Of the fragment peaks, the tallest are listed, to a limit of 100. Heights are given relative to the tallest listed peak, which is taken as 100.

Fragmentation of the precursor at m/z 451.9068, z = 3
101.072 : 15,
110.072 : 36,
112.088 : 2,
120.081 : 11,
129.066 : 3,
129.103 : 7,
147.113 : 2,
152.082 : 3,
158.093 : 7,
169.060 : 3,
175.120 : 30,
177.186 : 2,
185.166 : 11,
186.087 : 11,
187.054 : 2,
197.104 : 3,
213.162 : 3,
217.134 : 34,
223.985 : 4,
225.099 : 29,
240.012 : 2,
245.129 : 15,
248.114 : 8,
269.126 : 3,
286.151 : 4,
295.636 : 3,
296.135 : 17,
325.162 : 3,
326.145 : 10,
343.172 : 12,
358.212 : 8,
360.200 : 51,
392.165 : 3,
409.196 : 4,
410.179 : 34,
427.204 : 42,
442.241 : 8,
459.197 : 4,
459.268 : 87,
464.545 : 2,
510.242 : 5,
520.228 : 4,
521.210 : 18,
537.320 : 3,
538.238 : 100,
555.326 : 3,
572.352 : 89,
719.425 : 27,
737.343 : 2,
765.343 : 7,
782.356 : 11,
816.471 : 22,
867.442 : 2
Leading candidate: HSANQPFLVGQR 0.99
Mods: none
Molecular formula: C59H92N20O17
Monoisotopic mass: 1352.6949 Da
Cleavages seen: 9 of 11
Order not fixed by the main ion series: H1-S2, G10-Q11
Annotated peaks: 101.072 is Q immonium, 110.072 is H immonium, 112.088 is R-NH3 immonium, 120.081 is F immonium, 158.093 is y1-NH3, 175.120 is y1, 185.166 is internal-LV-CO, 186.087 is internal-AN, 197.104 is a2, 213.162 is internal-LV, 217.134 is internal-PF-CO, 225.099 is b2, 245.129 is internal-PF, 286.151 is y2-NH3, 296.135 is b3, 343.172 is y3-NH3, 358.212 is internal-PFL, 360.200 is y3, 392.165 is b4-H2O, 410.179 is b4, 442.241 is y4-NH3, 459.268 is y4, 510.242 is a5, 520.228 is b5-H2O, 521.210 is b5-NH3, 538.238 is b5, 555.326 is y5-NH3, 572.352 is y5, 719.425 is y6, 782.356 is b7, 816.471 is y7

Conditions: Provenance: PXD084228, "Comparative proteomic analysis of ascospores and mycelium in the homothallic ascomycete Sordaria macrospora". Species sampled: Sordaria macrospora. The sample: genotype: wild type; medium: SWG medium. Peptides were generated by digestion with trypsin. Precursors were fragmented using HCD; instrument: Q Exactive HF.